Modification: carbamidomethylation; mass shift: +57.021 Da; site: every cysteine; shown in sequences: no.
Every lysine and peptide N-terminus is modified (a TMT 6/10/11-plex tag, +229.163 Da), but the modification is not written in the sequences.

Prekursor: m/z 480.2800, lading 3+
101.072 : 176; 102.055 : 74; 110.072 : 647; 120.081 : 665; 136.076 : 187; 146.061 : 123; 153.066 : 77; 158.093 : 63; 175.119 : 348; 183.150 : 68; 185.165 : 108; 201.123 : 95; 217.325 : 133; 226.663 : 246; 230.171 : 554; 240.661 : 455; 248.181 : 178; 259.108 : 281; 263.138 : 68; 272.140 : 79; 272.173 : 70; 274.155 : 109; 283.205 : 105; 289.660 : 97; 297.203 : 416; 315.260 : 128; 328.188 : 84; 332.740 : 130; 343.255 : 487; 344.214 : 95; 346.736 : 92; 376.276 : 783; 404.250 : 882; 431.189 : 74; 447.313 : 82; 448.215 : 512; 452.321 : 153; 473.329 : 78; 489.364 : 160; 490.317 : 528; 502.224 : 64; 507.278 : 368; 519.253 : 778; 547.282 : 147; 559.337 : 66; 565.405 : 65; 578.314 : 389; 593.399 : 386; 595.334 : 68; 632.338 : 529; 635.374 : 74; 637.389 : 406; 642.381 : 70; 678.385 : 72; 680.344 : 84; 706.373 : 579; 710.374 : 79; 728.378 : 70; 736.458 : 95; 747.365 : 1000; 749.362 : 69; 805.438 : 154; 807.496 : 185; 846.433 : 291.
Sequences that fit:
- IHLVDLAGSER (tentative)
- LHLVDLAGSER (tentative)
Neutral mass: 1437.818 Da
Marked peaks, assuming the first: imm(E) = 102.06, imm(H) = 110.07, y1-NH3 = 158.09, y1 = 175.12, whole tag = 230.17, b2++ = 240.66, b3++ = 297.20, a1 = 315.26, internal LVD = 328.19, b1 = 343.26, b4++ = 346.74, b5++ = 404.25, y4-NH3 = 431.19, y4 = 448.22, a2 = 452.32, y5-NH3 = 502.22, y5 = 519.25, b9-H2O++ = 559.34, a3 = 565.41, b3 = 593.40, y6 = 632.34, y7 = 747.37, b5 = 807.50, y8 = 846.43

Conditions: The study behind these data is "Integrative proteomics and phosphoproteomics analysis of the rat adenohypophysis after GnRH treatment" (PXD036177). The sample was obtained from Rattus norvegicus. Recorded for this sample: material: adenohypophysis; multiplexed conditions: negative control and GnRH (gonadorelin) treated. Proteins were cut into peptides with trypsin. Data were collected with HCD fragmentation on Q Exactive HF.